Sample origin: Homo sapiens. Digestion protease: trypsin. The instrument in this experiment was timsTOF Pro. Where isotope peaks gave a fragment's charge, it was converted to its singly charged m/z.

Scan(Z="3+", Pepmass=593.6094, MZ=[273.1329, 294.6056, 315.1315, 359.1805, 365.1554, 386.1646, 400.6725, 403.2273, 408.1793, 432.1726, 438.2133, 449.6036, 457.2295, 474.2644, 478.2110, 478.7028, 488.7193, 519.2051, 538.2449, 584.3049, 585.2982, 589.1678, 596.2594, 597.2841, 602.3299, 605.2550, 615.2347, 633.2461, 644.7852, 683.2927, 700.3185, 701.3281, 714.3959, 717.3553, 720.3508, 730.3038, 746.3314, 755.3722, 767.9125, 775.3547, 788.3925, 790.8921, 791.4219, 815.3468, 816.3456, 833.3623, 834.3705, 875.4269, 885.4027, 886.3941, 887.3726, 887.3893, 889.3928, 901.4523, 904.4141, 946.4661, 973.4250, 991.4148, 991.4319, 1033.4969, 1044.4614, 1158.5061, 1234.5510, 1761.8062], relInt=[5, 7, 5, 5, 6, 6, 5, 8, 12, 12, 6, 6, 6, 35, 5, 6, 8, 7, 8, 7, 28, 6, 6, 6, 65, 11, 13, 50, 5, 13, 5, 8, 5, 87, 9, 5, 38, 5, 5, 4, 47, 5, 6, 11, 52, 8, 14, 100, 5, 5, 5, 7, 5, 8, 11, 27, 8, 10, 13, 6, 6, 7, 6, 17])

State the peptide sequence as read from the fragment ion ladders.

The precursor at m/z 593.6094 with charge 3+ has a neutral mass of 1777.806 Da.

y ladder (C-terminus first), start = water + proton (19.018):
y ion 403.2273: +384.2095 = a gap, not read here
y ion 474.2644: +71.0371 = A
y ion 602.3299: +128.0655 = Q
y ion 717.3553: +115.0254 = D
y ion 788.3925: +71.0372 = A
y ion 875.4269: +87.0344 = S
y ion 946.4661: +71.0392 = A
y ion 1033.4969: +87.0308 = S
From the last y ion to the intact peptide (MH+): 745.32 = a gap, not read here

The b-ion series, read from the N-terminus, with a start of 1.007 (one proton):
b ion 432.1726: +431.1653 = a gap, not read here
b ion 519.2051: +87.0325 = S
b ion 633.2461: +114.0410 = N
b ion 746.3314: +113.0853 = L/I
b ion 833.3623: +87.0309 = S
b ion 904.4141: +71.0518 = A
b ion 991.4319: +87.0178 = S

Result: [gap 431.1653]SNLSASADQA[gap 384.2095], incomplete where a mass is shown. Any L could be I.

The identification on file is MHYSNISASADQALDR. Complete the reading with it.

MHY weighs 431.163, for the gap of 431.1653.
LDR weighs 384.212, for the gap of 384.2095.
The whole peptide comes to 1777.805 Da, against 1777.806 measured.

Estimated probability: 0.99
Fragment ions:
315.1315 → int ADQ
359.1805 → y(6)++
365.1554 → b(6)-NH3++
403.2273 → y(3)+
408.1793 → b(7)-H2O++
432.1726 → b(3)+
438.2133 → y(8)++
474.2644 → y(4)+
519.2051 → b(4)+
585.2982 → y(5)-NH3+
602.3299 → y(5)+
605.2550 → a(5)+
615.2347 → b(5)-H2O+
633.2461 → b(5)+
700.3185 → y(6)-NH3+
717.3553 → y(6)+
746.3314 → b(6)+
788.3925 → y(7)+
815.3468 → b(7)-H2O+
816.3456 → b(7)-NH3+
833.3623 → b(7)+
875.4269 → y(8)+
886.3941 → b(8)-H2O+
887.3726 → b(8)-NH3+
904.4141 → b(8)+
946.4661 → y(9)+
973.4250 → b(9)-H2O+
991.4319 → b(9)+
1033.4969 → y(10)+
1044.4614 → b(10)-H2O+